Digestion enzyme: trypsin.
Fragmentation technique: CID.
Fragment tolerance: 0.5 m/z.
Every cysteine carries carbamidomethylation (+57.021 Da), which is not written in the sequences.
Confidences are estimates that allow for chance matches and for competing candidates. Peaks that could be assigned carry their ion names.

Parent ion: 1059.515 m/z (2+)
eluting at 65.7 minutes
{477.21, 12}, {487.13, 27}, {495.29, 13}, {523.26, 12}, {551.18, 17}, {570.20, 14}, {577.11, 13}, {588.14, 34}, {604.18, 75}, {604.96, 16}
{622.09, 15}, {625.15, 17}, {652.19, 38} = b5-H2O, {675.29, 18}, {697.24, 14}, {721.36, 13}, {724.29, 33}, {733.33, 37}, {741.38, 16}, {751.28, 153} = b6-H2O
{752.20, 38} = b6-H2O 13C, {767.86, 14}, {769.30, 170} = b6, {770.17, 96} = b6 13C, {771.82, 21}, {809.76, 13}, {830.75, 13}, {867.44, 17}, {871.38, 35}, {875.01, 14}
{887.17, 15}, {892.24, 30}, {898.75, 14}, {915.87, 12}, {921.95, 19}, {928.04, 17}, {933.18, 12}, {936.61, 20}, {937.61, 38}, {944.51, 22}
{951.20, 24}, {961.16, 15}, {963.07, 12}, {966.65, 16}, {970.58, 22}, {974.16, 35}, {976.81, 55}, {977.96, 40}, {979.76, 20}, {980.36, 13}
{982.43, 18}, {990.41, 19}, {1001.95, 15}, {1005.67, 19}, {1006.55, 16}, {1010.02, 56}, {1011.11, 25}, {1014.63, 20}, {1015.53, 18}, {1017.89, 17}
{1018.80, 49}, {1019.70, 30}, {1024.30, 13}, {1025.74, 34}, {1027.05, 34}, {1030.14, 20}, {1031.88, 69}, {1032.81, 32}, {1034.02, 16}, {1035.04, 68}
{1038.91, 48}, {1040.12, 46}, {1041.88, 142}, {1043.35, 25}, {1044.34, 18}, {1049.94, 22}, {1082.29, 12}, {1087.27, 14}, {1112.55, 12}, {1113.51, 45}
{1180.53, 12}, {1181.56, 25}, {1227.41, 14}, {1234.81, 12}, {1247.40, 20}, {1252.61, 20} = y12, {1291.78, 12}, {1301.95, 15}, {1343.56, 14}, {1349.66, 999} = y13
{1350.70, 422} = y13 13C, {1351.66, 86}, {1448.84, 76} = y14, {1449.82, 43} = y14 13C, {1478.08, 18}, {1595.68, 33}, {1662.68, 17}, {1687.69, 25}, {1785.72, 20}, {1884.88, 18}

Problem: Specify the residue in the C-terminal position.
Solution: K, that is, lysine.

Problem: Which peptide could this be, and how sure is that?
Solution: YTEEFVPADEGAYTIVVSK (prob. 99%)

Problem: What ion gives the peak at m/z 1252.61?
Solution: m/z 1252.61 is y12: the last 12 residues (ADEGAYTIVVSK), charge 1+.

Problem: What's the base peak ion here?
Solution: m/z 1349.66 is y13: the last 13 residues (PADEGAYTIVVSK), charge 1+.

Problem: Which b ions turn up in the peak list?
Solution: b6.